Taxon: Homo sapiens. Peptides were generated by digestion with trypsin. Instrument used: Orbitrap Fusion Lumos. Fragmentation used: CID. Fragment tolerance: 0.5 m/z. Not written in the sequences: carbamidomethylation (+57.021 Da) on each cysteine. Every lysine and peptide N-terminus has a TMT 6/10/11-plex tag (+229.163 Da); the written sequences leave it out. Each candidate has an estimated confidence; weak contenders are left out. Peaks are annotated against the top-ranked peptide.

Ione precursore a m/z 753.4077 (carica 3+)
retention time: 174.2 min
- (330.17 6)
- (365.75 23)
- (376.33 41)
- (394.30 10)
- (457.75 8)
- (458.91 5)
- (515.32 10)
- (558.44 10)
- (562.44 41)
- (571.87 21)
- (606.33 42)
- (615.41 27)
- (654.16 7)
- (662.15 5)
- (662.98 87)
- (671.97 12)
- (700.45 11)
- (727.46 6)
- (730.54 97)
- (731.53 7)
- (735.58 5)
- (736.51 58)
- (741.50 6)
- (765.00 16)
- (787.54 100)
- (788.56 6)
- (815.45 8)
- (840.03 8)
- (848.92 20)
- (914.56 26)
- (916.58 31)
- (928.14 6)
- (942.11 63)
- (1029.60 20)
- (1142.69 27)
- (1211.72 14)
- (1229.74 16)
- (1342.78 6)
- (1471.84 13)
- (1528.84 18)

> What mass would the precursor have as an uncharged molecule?
2257.201 Da, the result of (m/z minus 1.00728) times 3.

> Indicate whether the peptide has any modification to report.
No, there is none to report.

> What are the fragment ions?
y4^2 (365.75) | y1 (376.33) | y5^2 (394.30) | b6^2 (457.75) | y7^2 or b7^2 (515.32) | y2 (562.44) | b8^2 (571.87) | b9-H2O^2 or y9-H2O^2 (606.33) | b10-H2O^2 (662.98) | b10^2 (671.97) | b4 (700.45) | b11-H2O^2 (727.46) | y4 (730.54) | y4 13C (731.53) | b11^2 (736.51) | b12^2 (765.00) | y5 (787.54) | y5 13C (788.56) | b5 (815.45) | b14-H2O^2 (840.03) | b14^2 (848.92) | b6 (914.56) | y6 (916.58) | b15^2 (942.11) | b7 or y7 (1029.60) | b8 (1142.69) | b9-H2O (1211.72) | y9 or b9 (1229.74) | b10 (1342.78) | b11 (1471.84) | b12 (1528.84)

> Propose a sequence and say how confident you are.
1. DNQIDVDLSLEGPAWK: 0.99

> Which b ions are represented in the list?
b4, b5, b6, b8, b10, b11, b12, b14 and b15.

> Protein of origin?
Microspherule protein 1 (MCRS1, Q96EZ8), residues 371 to 386.